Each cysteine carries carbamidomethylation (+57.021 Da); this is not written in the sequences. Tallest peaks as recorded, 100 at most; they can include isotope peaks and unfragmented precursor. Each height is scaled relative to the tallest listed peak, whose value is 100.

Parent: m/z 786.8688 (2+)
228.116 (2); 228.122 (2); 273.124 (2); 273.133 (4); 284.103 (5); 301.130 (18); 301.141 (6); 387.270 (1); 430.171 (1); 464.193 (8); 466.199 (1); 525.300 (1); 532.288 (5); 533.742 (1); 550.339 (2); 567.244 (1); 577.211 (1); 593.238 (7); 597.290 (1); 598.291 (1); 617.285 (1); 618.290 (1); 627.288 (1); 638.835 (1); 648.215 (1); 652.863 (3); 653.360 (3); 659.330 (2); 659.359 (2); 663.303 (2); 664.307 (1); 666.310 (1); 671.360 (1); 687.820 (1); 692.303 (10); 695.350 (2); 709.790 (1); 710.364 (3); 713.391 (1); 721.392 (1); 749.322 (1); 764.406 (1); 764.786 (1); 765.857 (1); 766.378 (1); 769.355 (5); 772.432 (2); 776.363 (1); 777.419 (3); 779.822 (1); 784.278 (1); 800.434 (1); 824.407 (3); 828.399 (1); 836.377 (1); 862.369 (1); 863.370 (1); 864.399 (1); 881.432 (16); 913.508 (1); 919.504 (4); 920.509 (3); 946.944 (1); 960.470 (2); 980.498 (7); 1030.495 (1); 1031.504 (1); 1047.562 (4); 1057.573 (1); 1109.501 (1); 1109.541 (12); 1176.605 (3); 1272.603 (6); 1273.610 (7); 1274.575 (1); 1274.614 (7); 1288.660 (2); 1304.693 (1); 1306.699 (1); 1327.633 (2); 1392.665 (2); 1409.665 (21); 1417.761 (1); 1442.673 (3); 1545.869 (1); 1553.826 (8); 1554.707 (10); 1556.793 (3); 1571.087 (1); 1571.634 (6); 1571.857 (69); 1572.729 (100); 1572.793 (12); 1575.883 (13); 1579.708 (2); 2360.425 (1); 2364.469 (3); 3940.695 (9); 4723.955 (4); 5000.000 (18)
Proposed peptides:
1) YHYEVGNCYVLR [99%]
Mods: only the fixed ones; Theoretical neutral mass: 1571.7191 Da; Mass error: +2.5 ppm; Matched intensity: 47%; Bonds covered: 9 of 11; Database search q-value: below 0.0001; Stretches of unproven order: V10-R12
Peak labels: a2 = 273.133; b2 = 301.130; y3 = 387.270; int. HYE = 430.171; b3 = 464.193; y4 = 550.339; b4 = 593.238; a5 = 664.307; b5 = 692.303; y5 = 710.364; b6 = 749.322; y6 = 824.407; y7-NH3 = 864.399; y7 = 881.432; y8 = 980.498; y9 = 1109.541; y10 = 1272.603; y10 isotope = 1273.610; y10 2nd isotope = 1274.614; y11 = 1409.665; precursor = 1572.729

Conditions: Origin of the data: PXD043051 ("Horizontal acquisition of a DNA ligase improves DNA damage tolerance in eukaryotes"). This one is from Adineta vaga. The sample: material: whole animal soluble protein extract. Peptides were produced with trypsin as the protease. Spectrometer: timsTOF Pro.